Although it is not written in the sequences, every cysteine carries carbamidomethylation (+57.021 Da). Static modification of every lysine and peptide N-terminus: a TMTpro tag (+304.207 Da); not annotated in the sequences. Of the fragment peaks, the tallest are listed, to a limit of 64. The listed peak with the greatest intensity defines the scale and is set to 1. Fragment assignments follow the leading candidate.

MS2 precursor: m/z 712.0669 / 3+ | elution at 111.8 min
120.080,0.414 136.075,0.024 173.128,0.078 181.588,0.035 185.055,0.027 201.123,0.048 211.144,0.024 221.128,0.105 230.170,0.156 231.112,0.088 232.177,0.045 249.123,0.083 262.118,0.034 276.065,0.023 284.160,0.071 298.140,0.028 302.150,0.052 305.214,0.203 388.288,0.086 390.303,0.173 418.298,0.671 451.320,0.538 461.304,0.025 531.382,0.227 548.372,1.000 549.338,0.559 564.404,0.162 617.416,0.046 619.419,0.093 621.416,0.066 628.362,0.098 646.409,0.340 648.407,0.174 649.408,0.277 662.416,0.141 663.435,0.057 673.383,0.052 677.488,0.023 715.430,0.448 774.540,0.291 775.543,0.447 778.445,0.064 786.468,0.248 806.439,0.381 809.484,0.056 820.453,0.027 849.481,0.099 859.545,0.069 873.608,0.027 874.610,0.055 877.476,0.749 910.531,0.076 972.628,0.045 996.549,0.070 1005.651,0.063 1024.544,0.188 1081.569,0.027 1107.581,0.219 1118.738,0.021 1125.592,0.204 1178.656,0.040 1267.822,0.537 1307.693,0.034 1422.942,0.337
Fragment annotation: imm(F) = 120.080; TV-CO internal = 173.128; TV internal = 201.123; FT-CO internal = 221.128; FT-H2O internal = 231.112; FT internal = 249.123; FN internal = 262.118; DC internal = 276.065; tag ion = 305.214; a1 = 390.303; b1 = 418.298; y1 = 451.320; b2 = 531.382; y2 = 548.372; b3 = 646.409; y3 = 662.416; a4 = 778.445; b4 = 806.439; y4 = 809.484; a5 = 849.481; b5 = 877.476; y5 = 910.531; a6 = 996.549; b6 = 1024.544; b7-H2O = 1107.581; b7 = 1125.592; b9-H2O = 1307.693
Leading candidate: IIDCAFTVTFNPK
Probability correct: 0.99
Molecular formula: C86[13C]14H158N18[15N]4O26S
Monoisotopic mass: 2133.1789 Da
Precursor error: -0.0 ppm
Matched intensity: 56%
Backbone bonds with an ion: 12 of 12
Source protein: Methionine aminopeptidase 2 (Metap2, O08663)
Observed mass: 2133.179 Da
Order taken from the database: none
Probably mixed in: LMVPLLK (2+), giving b2 = 549.338; y2 = 564.404; b3 = 648.407; y3 = 677.488; y4 = 774.540; y5 = 873.608

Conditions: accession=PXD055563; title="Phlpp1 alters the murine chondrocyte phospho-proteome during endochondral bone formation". Source organism: Mus musculus. Experimental condition: material: chondrocytes; extract: total protein (unenriched); fraction: 07. Protease for the digest: trypsin. Data acquired on Orbitrap Fusion Lumos.